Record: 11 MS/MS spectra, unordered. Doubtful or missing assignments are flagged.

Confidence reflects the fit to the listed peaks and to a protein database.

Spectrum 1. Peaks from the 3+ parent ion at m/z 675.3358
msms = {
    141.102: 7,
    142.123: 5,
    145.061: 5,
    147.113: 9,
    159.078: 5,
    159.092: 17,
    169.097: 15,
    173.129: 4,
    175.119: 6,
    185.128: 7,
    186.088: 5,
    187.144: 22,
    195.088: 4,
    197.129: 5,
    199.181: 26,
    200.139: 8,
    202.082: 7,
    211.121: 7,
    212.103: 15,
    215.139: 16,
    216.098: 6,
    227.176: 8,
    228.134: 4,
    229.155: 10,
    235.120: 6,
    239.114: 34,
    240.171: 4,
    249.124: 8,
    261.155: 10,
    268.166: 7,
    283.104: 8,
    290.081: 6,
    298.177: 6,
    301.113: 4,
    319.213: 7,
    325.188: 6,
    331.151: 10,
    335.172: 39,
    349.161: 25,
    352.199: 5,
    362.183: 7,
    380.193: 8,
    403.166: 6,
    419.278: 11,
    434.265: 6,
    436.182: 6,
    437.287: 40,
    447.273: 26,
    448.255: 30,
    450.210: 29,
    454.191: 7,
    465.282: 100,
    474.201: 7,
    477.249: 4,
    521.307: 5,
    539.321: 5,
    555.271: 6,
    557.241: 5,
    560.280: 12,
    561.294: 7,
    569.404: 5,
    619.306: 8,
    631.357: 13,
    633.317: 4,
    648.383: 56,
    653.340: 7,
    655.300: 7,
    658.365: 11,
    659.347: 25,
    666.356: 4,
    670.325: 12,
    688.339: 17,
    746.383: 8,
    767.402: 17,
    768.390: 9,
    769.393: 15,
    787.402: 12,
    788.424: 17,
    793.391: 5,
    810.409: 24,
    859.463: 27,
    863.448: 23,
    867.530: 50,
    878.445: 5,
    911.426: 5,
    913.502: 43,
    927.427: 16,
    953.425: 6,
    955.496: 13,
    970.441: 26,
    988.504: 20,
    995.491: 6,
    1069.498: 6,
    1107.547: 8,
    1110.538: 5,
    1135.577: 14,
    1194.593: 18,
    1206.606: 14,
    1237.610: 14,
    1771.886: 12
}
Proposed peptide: TLAC[+57.0215]EIVPAVC[+57.0215]GSSFK[+43.0058]NK
P(correct): 0.90
Assignments:
ion	m/z
y1	147.113
a2	187.144
b2-H2O	197.129
b2	215.139
y2	261.155
b3-H2O	268.166
b5-H2O	557.241
y11++	619.306
y5	666.356
b6-H2O	670.325
b6	688.339
b7-H2O	769.393
b7	787.402
y7-NH3	793.391
y7	810.409
y8-NH3	953.425
b9	955.496
y8	970.441
y9	1069.498
y11	1237.610

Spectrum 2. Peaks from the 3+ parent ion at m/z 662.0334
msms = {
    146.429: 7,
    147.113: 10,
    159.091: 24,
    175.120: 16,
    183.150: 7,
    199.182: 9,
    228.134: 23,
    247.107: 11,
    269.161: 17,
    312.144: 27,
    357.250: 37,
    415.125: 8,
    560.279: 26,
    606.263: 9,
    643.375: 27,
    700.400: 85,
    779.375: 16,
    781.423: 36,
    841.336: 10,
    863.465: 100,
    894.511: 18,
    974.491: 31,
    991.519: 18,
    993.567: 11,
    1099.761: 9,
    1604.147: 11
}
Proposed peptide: VEQPK[+43.0058]GVIVQYGGQTPLK
P(correct): 0.25
Alternative assignments: [+43.0058]-VEQPKGVIVQYGGQTPLK [0.15]
Assignments for the first candidate:
ion	m/z
y1	147.113
internal VQ	228.134
internal PK[+43.0058]	269.161
y3	357.250
y6	643.375
y7	700.400
b7	781.423
y8	863.465
b8	894.511
y9-NH3	974.491
y9	991.519
b9	993.567

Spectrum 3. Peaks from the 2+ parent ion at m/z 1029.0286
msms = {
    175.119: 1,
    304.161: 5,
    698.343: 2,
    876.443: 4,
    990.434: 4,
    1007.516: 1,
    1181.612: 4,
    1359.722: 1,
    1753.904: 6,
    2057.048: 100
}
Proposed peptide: RPVT[+27.9949]TDLLAADSGVTLDER
P(correct): 0.15
Alternative assignments: RPVTT[+27.9949]DLLAADSGVTLDER [0.15]; [+27.9949]-RPVTTDLLAADSGVTLDER [0.05]
Assignments for the first candidate:
ion	m/z
y1	175.119
y2	304.161
b6	698.343
y8	876.443
b11	1181.612
y13	1359.722
b17	1753.904
precursor	2057.048

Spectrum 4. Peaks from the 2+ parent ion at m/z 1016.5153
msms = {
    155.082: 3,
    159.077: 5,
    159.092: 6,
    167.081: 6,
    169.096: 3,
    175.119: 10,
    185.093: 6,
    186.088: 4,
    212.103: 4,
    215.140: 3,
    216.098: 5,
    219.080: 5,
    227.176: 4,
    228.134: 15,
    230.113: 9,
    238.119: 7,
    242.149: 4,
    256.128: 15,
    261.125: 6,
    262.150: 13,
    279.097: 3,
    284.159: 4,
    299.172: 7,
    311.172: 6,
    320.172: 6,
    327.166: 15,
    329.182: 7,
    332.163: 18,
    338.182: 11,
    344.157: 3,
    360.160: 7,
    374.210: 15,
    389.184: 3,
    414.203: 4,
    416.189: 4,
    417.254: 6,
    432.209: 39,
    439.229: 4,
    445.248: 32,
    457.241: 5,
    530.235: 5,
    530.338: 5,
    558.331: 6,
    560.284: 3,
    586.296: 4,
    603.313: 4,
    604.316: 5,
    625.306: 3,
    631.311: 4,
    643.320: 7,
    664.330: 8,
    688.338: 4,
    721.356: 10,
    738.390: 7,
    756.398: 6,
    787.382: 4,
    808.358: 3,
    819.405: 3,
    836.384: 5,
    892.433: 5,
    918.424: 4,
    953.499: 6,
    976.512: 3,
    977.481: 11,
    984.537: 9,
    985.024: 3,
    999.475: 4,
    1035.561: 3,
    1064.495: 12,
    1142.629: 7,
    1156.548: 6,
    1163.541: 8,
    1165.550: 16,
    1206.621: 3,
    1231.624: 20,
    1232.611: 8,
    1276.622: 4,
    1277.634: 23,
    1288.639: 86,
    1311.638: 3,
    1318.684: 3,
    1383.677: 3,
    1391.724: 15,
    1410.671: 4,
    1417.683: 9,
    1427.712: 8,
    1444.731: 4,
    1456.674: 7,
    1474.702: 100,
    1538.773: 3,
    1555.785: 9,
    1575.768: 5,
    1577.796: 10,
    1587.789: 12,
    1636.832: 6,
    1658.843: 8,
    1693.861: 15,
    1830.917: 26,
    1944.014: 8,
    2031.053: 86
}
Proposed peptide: LLM[+15.9949]AIGEPE[+57.0215]LLDTSVDSR
P(correct): 0.25
Alternative assignments: LLM[+15.9949]AIGEPELLD[+57.0215]TSVDSR [0.20]; LLM[+15.9949]AIGEPELLDTSVD[+57.0215]SR [0.20]
Assignments for the first candidate:
ion	m/z
y1	175.119
b2	227.176
internal AIG	242.149
y2	262.150
internal LM[+15.9949]A	332.163
b3	374.210
internal M[+15.9949]AIG	389.184
a4	417.254
b4	445.248
a5	530.338
b5	558.331
y6	664.330
y8	892.433
y11	1288.639
y12	1417.683
y13	1474.702
b14-H2O	1538.773
y14	1587.789

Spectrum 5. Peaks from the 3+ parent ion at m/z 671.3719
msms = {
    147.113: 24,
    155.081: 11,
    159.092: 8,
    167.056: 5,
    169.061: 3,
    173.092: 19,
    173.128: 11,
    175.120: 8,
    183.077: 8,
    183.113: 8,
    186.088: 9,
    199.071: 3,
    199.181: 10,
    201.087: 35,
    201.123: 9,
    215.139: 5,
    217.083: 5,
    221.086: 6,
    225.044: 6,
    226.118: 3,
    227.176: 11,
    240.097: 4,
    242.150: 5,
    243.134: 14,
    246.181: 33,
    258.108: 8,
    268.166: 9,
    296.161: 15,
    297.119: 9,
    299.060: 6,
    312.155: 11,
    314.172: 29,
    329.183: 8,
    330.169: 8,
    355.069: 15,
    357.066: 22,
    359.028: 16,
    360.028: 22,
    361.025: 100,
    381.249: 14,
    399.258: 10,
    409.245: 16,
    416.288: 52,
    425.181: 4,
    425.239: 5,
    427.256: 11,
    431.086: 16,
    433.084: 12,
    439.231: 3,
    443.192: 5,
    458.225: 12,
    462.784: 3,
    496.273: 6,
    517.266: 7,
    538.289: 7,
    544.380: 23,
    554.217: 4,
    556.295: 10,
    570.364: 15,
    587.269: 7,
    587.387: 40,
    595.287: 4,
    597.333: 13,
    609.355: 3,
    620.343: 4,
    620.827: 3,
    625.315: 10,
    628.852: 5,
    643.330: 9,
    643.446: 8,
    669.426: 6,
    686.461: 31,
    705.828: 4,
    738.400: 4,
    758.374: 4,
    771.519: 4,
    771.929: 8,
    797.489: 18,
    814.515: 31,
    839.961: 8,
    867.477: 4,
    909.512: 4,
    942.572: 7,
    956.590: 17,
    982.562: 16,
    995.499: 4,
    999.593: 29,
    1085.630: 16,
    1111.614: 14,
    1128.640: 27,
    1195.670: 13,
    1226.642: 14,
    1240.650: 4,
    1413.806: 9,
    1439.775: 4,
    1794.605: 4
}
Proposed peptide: EALLESLQEGQQVK[+43.0058]GIVK
P(correct): 0.90
Assignments:
ion	m/z
y1	147.113
a2	173.092
internal SL-CO	173.128
b2-H2O	183.077
internal SL-H2O	183.113
internal GQ	186.088
internal ES-H2O	199.071
internal LL-CO	199.181
b2	201.087
internal SL	201.123
internal LE-CO	215.139
internal ES	217.083
internal LL	227.176
internal QE-H2O	240.097
internal LQ	242.150
internal LE	243.134
y2	246.181
internal QE	258.108
b3-H2O	296.161
internal LES-H2O	312.155
b3	314.172
internal SLQ	329.183
internal LES	330.169
y4-NH3	399.258
b4-H2O	409.245
y4	416.288
b4	427.256
internal QEGQ	443.192
internal ESLQ	458.225
b5-H2O	538.289
b5	556.295
y5-NH3	570.364
y5	587.387
y11-NH3++	620.343
b6-H2O	625.315
y11++	628.852
b6	643.330
y6-NH3	669.426
y6	686.461
b7-H2O	738.400
y7-NH3	797.489
y7	814.515
y8	942.572
y9-NH3	982.562
b9-H2O	995.499
y9	999.593
y10-NH3	1111.614
y10	1128.640
y13-NH3	1439.775

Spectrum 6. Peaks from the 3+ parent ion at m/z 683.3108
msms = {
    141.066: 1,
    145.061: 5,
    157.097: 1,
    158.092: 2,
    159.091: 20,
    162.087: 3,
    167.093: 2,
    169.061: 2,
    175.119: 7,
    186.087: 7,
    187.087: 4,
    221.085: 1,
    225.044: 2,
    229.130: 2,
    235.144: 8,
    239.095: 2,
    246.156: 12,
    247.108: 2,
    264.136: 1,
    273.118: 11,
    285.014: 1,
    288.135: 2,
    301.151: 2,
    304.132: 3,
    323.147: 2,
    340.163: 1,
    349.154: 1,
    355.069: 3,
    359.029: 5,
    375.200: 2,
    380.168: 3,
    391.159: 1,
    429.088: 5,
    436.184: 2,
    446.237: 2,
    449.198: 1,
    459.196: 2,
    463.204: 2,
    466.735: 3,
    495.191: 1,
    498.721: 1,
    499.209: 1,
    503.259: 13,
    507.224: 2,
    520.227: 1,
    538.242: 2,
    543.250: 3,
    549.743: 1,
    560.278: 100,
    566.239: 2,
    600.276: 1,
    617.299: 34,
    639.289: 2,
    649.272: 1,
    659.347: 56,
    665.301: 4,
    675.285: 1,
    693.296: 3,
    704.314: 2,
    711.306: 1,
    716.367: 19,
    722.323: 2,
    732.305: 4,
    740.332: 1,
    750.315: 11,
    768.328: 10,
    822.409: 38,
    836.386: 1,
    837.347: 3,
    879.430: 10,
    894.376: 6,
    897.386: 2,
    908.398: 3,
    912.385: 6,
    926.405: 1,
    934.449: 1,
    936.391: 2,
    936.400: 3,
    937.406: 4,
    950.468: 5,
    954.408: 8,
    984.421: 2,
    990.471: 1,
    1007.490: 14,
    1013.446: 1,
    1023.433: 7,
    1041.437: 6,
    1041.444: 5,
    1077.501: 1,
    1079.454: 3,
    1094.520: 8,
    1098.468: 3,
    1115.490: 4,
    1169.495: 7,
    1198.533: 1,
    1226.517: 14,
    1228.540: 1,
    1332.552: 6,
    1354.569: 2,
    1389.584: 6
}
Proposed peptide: M[+15.9949]VTYAGADKESGQFS[+27.9949]WAR
P(correct): 0.30
Assignments:
ion	m/z
y1-NH3	158.092
imm W	159.091
y1	175.119
y2-NH3	229.130
y2	246.156
b2	247.108
internal SGQ	273.118
internal QFS[+27.9949]	391.159
b6	639.289
y6	822.409
y7	879.430
b9-NH3	936.400
b17++	937.406
y9-H2O	1077.501
b11	1169.495
a12	1198.533
b12	1226.517
b13	1354.569

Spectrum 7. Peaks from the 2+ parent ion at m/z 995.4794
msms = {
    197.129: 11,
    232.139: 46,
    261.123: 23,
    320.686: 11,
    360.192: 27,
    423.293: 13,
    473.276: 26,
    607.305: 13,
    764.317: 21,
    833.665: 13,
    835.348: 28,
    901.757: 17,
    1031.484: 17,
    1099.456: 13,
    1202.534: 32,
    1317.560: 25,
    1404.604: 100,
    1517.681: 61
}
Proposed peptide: YPVLLSN[+0.9840]GNPVASGSEGN[+0.9840]GR
P(correct): 0.98
Assignments:
ion	m/z
internal PV	197.129
y2	232.139
b2	261.123
b3	360.192
internal PVLL	423.293
b4	473.276
y8	764.317
y9	835.348
y11	1031.484
y13	1202.534
y14	1317.560
y15	1404.604
y16	1517.681

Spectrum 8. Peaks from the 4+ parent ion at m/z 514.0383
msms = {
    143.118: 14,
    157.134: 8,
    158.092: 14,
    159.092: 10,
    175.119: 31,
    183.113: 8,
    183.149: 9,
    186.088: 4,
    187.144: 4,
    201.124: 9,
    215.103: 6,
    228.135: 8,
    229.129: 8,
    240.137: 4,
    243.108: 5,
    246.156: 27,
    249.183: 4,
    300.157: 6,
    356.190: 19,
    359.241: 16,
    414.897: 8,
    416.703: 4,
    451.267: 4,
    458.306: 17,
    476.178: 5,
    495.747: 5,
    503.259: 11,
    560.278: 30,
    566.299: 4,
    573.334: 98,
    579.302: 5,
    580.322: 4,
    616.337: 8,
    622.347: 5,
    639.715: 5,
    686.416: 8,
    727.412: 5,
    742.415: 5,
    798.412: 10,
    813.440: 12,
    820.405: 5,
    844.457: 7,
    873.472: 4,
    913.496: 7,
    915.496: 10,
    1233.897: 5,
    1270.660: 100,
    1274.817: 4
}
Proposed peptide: LNQILAHH[+57.0215]TGQPLDVIAR
P(correct): 0.35
Alternative assignments: LNQILAH[+57.0215]HTGQPLDVIAR [0.35]
Assignments for the first candidate:
ion	m/z
y1-NH3	158.092
y1	175.119
internal GQ	186.088
internal DV	215.103
b2	228.135
y2-NH3	229.129
internal NQ	243.108
y2	246.156
b3	356.190
y3	359.241
b4-H2O	451.267
y4	458.306
y5	573.334
y6	686.416
b14++	798.412
y16++	913.496
b11	1270.660

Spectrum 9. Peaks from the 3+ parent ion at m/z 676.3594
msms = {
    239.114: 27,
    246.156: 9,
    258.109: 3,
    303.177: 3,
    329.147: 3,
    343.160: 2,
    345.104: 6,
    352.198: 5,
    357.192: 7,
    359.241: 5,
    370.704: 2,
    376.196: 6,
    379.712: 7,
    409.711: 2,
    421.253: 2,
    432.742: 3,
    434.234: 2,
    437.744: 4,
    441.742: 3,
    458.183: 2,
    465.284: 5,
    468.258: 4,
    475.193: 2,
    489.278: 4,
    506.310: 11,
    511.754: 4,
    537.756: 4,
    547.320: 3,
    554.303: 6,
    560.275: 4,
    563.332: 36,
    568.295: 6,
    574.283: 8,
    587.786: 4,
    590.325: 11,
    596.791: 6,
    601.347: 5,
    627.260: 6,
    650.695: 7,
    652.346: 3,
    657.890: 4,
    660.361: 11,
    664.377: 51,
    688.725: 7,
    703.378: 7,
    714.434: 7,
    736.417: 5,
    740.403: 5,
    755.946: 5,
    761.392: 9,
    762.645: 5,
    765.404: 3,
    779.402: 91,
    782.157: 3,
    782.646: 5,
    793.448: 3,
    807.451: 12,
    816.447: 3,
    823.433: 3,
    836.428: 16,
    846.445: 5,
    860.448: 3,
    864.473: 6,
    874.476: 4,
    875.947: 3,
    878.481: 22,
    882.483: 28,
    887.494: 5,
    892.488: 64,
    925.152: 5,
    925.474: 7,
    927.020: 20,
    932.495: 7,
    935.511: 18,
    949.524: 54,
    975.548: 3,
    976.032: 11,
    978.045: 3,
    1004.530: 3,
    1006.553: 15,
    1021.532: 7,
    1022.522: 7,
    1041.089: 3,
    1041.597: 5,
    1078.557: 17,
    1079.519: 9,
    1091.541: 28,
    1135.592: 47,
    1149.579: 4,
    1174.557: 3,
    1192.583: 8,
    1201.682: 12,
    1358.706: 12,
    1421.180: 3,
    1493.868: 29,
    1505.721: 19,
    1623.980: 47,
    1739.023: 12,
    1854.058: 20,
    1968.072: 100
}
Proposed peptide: ILGHPAFAAAE[+57.0215]LDTGFIAR
P(correct): 0.60
Alternative assignments: ILGH[+57.0215]PAFAAAELDTGFIAR [0.05]
Assignments for the first candidate:
ion	m/z
y2	246.156
internal AE[+57.0215]	258.109
internal AAE[+57.0215]	329.147
y3	359.241
b4	421.253
y8-H2O++	437.744
y4-NH3	489.278
y4	506.310
y5	563.332
b11++	568.295
y6	664.377
b7	736.417
b15++	761.392
y7	779.402
b8	807.451
y8-H2O	874.476
b9	878.481
y8	892.488
b10	949.524
y9	1078.557
b11	1135.592
y10	1149.579

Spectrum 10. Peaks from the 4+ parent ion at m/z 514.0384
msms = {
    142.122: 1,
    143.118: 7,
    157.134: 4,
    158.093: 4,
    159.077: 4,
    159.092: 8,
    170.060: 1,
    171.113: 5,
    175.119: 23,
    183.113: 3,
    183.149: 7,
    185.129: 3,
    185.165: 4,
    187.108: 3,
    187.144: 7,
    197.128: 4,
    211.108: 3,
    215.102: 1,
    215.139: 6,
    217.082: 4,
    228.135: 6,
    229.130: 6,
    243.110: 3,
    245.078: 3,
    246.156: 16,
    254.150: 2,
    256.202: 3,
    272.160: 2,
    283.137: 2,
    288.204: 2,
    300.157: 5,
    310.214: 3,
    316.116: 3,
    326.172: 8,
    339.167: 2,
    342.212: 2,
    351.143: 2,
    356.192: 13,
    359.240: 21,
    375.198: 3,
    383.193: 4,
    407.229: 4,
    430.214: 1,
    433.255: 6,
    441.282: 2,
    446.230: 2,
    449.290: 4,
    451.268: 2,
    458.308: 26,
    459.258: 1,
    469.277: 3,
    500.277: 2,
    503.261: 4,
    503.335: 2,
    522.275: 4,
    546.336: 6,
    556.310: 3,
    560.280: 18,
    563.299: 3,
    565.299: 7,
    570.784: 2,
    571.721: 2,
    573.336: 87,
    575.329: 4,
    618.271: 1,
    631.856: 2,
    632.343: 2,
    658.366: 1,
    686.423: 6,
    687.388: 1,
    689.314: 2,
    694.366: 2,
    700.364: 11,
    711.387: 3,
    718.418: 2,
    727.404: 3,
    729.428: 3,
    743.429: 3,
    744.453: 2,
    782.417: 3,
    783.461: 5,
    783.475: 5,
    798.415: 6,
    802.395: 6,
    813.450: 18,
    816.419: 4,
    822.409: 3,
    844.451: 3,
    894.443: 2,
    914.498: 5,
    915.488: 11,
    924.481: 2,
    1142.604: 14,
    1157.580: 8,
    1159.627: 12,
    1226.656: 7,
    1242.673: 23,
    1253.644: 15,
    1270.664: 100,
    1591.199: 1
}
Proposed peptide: LNQILAHH[+57.0215]TGQPLDVIAR
P(correct): 0.60
Alternative assignments: LNQILAH[+57.0215]HTGQPLDVIAR [0.10]
Assignments for the first candidate:
ion	m/z
internal LA-CO	157.134
y1-NH3	158.093
internal TG	159.077
y1	175.119
internal LA	185.129
internal DV-CO	187.108
b2-NH3	211.108
internal DV	215.102
b2	228.135
y2-NH3	229.130
internal NQ	243.110
y2	246.156
internal GQP	283.137
internal PLD	326.172
b3-NH3	339.167
y3-NH3	342.212
b3	356.192
y3	359.240
y4-NH3	441.282
b4-H2O	451.268
y4	458.308
b4	469.277
y5-NH3	556.310
b10-NH3++	563.299
y5	573.336
y11++	632.343
y6	686.423
y7	783.475
b14++	798.415
b10	1142.604
a11	1242.673
b11-NH3	1253.644
b11	1270.664

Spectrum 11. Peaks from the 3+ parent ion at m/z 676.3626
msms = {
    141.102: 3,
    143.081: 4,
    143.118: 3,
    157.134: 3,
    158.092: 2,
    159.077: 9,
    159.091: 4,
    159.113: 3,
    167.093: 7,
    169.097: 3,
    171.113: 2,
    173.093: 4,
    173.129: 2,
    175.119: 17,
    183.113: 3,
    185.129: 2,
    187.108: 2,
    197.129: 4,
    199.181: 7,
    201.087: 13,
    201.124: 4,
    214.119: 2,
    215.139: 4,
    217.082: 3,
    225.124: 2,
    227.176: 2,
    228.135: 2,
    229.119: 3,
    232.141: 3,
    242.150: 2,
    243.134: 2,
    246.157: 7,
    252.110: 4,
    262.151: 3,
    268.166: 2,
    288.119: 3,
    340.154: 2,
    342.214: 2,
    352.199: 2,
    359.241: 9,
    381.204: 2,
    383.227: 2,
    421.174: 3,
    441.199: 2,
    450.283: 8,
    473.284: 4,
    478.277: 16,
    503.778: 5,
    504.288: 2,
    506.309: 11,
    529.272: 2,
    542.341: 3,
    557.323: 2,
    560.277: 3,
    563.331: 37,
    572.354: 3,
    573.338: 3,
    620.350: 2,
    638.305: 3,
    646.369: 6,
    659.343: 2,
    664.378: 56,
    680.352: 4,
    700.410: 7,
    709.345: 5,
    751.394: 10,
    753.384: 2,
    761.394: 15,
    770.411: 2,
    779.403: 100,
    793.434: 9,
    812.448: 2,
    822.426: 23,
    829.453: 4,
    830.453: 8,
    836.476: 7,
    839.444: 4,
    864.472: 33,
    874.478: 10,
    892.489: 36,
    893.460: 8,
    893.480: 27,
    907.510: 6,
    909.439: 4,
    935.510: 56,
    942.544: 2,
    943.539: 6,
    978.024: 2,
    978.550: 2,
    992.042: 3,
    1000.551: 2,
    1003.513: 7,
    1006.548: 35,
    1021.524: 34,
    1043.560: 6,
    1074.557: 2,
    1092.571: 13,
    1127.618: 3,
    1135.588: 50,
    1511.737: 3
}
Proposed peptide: ILGH[+57.0215]PAFAAAELDTGFIAR
P(correct): 0.65
Alternative assignments: [+57.0215]-ILGHPAFAAAELDTGFIAR [0.10]
Assignments for the first candidate:
ion	m/z
internal PA-CO	141.102
internal AA	143.081
internal LG-CO	143.118
internal IA-CO	157.134
y1-NH3	158.092
internal TG	159.077
internal PA	169.097
internal LG	171.113
internal AE-CO	173.093
y1	175.119
internal IA	185.129
a2	199.181
internal AE	201.087
internal LD-CO	201.124
internal AAA	214.119
internal EL-CO	215.139
internal DT	217.082
internal EL-H2O	225.124
b2	227.176
internal LD	229.119
internal EL	243.134
y2	246.157
internal GH[+57.0215]	252.110
y3-NH3	342.214
y3	359.241
y7-H2O++	381.204
internal DTGF	421.174
a4	450.283
b4	478.277
b10++	503.778
b10++ iso1	504.288
y4	506.309
internal PAFAAA	529.272
b5-H2O	557.323
y5	563.331
b6	646.369
y6	664.378
b15++	761.394
y7	779.403
b7	793.434
a8	836.476
b8	864.472
y8-H2O	874.478
y8	892.489
y8 iso1	893.480
a9	907.510
b9	935.510
a10	978.550
y9-H2O	1003.513
b10	1006.548
y9	1021.524
y10-H2O	1074.557
y10	1092.571
b11	1135.588

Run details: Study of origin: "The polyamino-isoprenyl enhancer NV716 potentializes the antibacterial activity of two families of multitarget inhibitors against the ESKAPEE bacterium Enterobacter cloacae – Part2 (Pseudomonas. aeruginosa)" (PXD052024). Sampled organism(s): Pseudomonas aeruginosa BWHPSA046. Peptides were generated by digestion with trypsin. MS/MS acquired on Q Exactive Plus. Note that fragments of known charge are reported as if singly charged.